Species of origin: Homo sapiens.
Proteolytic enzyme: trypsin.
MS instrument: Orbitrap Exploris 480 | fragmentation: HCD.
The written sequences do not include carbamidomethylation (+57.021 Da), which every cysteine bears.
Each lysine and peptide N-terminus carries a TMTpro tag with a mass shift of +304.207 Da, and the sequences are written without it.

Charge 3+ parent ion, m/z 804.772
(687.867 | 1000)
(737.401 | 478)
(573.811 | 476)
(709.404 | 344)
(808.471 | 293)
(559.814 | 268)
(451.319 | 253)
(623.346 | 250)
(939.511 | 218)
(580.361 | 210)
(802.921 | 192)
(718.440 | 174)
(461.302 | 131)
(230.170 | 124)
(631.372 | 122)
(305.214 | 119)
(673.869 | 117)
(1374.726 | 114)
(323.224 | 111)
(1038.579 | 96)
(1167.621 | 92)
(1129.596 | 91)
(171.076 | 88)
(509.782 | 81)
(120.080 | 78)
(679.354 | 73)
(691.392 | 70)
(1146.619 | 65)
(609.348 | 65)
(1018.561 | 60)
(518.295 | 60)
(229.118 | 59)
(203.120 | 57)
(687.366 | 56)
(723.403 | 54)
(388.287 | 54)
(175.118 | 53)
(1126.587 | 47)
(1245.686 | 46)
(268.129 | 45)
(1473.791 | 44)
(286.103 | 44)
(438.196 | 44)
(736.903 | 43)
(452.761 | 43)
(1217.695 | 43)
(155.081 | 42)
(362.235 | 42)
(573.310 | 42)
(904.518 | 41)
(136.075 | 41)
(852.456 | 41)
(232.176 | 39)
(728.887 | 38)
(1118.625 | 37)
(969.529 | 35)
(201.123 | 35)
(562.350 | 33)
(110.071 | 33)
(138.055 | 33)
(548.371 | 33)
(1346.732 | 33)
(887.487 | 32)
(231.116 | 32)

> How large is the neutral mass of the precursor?
Neutral mass: 2411.294 Da; formula: (m/z − 1.00728) × 3.

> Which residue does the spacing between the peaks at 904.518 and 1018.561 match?
Observed 114.043, residue mass 114.043, matched to asparagine (N).

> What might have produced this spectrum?
RGSIGENQVEVMVEEK (very strong, 99%)

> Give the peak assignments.
* 201.123 = int. SI
* 203.120 = int. VM-CO
* 229.118 = int. VE
* 231.116 = int. VM
* 305.214 = whole tag
* 451.319 = y1
* 452.761 = b6^2+
* 509.782 = b7^2+
* 562.350 = y2-H2O
* 573.811 = b8^2+
* 580.361 = y2
* 623.346 = b9^2+
* 679.354 = b10-NH3^2+
* 687.867 = b10^2+
* 691.392 = y3-H2O
* 709.404 = y3
* 728.887 = b11-NH3^2+
* 737.401 = b11^2+
* 802.921 = b12^2+
* 808.471 = y4
* 852.456 = b13^2+
* 887.487 = b6-NH3
* 904.518 = b6
* 939.511 = y5
* 1018.561 = b7
* 1038.579 = y6
* 1118.625 = a8
* 1129.596 = b8-NH3
* 1146.619 = b8
* 1167.621 = y7
* 1217.695 = a9
* 1245.686 = b9
* 1346.732 = a10
* 1374.726 = b10
* 1473.791 = b11

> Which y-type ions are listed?
y1, y2, y3, y4, y5, y6 and y7.

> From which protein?
Caldesmon (CALD1, Q05682), residues 200 to 215.

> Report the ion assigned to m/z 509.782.
Ion b7^2+ is the peak at m/z 509.782: the first 7 residues (RGSIGEN), charge 2+.

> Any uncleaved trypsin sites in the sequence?
The enzyme failed to cut after R1, giving a count of 1.